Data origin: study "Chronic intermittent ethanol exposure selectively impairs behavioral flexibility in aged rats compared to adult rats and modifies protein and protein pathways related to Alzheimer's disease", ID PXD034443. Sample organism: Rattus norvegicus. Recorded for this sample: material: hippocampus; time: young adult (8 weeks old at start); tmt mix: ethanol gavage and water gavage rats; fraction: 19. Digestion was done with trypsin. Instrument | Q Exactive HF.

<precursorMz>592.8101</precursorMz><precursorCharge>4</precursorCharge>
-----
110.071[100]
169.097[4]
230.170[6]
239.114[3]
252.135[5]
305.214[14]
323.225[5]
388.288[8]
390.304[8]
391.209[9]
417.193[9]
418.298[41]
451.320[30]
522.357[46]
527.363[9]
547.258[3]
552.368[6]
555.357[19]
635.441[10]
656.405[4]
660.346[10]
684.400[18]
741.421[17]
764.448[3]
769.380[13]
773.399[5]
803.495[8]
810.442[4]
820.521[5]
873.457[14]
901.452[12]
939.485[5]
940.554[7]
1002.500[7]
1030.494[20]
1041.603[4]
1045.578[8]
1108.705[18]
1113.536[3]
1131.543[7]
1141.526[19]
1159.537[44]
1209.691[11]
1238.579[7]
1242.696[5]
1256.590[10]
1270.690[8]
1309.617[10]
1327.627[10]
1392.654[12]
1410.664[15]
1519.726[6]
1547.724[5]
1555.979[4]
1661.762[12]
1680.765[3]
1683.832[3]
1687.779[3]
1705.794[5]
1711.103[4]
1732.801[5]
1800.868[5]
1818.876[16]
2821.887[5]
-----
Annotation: 451.320 y1 +K[TMTpro]; 522.357 y2 +A; 635.441 y3 +L; 803.495 y5 +N[Ammonia-loss]A; 940.554 y6 +H; 1041.603 y7 +T; 1209.691 y9 +PA; 418.298 b1 +[TMTpro]-I; 555.357 b2 +H; 684.400 b3 +E; 741.421 b4 +G; 901.452 b5 +C[Carbamidomethyl]; 1030.494 b6 +E; 1159.537 b7 +E; 1256.590 b8 +P; 1327.627 b9 +A; 1141.526 b7-H2O; 1238.579 b8-H2O; 1309.617 b9-H2O; 1410.664 b10-H2O; 1547.724 b11-H2O; 390.304 a1; 527.363 a2; 656.405 a3; 873.457 a5; 1002.500 a6; 1131.543 a7; 169.097 int. PA; 239.114 int. TH; 110.071 immonium H; 305.214 whole tag
Top hit: [TMTpro]-IHEGC[Carbamidomethyl]EEPATHN[Ammonia-loss]ALAK[TMTpro] (65%) / something unlisted (35%)